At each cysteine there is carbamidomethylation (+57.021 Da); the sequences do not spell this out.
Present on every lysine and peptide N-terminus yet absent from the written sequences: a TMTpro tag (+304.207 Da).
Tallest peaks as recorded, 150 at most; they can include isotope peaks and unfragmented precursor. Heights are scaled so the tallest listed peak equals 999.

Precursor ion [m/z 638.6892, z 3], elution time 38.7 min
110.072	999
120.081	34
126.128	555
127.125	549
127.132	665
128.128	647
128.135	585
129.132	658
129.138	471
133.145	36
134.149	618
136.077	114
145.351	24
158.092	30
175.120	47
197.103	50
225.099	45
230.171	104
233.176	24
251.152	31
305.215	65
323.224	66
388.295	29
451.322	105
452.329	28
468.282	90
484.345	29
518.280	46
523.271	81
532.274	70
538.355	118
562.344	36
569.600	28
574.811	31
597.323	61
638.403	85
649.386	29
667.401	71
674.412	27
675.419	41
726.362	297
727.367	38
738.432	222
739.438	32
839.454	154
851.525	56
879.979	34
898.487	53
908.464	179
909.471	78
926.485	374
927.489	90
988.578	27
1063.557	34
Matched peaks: y1 = 451.32 | y2 = 538.36 | y3 = 667.40 | y4 = 738.43 | y5 = 851.53 | y6 = 988.58 | b1 = 468.28 | b2 = 597.32 | b3 = 726.36 | b4 = 839.45 | b5 = 926.49 | b6 = 1063.56 | b6^2 = 532.27 | y3-18 = 649.39 | b5-18 = 908.46 | b6-18^2 = 523.27 | a5 = 898.49 | int. SH-28 = 197.10 | int. SH = 225.10 | int. HL = 251.15 | imm H = 110.07 | imm Y = 136.08 | whole tag = 305.22 | reporter = 126.13 | reporter = 127.13 | reporter = 127.13 | reporter = 128.13 | reporter = 128.14 | reporter = 129.13 | reporter = 129.14 | reporter = 133.15 | reporter = 134.15 | y1 13C = 452.33 | b3 13C = 727.37 | y4 13C = 739.44 | b5-18 13C = 909.47 | b5 13C = 927.49
Likeliest peptide: YEELSHLAESK (almost certain)
Modifications: only the fixed ones; Calculated mass: 1913.0391 Da; Bonds covered: 10 of 10; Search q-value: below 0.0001; Taxon: Mus musculus

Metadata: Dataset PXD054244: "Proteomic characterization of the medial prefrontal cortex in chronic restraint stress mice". Species sampled: Mus musculus. The sample: material: medial prefrontal cortex. The proteins had been digested by trypsin. These spectra were measured on Orbitrap Fusion Lumos.